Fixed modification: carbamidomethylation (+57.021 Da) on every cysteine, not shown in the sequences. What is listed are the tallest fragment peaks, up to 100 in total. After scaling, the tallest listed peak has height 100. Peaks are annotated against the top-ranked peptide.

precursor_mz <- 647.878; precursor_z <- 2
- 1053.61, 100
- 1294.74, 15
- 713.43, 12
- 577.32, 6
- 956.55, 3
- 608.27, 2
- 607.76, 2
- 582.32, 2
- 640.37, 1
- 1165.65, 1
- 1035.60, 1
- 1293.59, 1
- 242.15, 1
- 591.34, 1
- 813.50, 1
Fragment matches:
242.15  b2
582.32  b6
591.34  y10^2
713.43  y5
956.55  y8
1035.60  y9-H2O
1053.61  y9
1294.74  p
ID: LQPGSVPK(+86.04)INR
Match probability: 0.35
Other candidates: none found
Observed mass: 1293.741 Da

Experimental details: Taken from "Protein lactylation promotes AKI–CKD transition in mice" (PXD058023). The sample derives from Mus musculus. The sample: material: kidney. enzyme=trypsin. Analysis was carried out on timsTOF Pro. Peaks come from MaxQuant's processed lists, in which most multiply charged fragments are given as 1+.